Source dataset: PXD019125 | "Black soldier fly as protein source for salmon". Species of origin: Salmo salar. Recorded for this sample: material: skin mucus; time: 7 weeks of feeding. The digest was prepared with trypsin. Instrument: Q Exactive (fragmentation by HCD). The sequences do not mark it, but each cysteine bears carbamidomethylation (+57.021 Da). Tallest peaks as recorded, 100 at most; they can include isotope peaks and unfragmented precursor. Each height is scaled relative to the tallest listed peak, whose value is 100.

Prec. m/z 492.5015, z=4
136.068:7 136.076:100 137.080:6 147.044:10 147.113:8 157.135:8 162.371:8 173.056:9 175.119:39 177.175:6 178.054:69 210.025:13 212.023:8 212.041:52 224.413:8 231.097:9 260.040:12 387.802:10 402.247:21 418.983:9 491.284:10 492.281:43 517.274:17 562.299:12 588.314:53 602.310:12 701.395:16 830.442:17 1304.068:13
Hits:
- YGDDLRSTKTEIADLNR, 90%
Mods: none; Calculated mass: 1965.9756 Da; Mass error: +0.7 ppm; Explained intensity: 47%; Bonds covered: 6 of 16; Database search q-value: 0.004; Measured neutral mass: 1965.977 Da
Identified fragments: 175.119 -> y1 +R, 402.247 -> y3 +LN, 517.274 -> y4 +D, 588.314 -> y5 +A, 701.395 -> y6 +I, 830.442 -> y7 +E, 173.056 -> int GD, 231.097 -> int TE, 136.076 -> immonium Y, 137.080 -> immonium Y 13C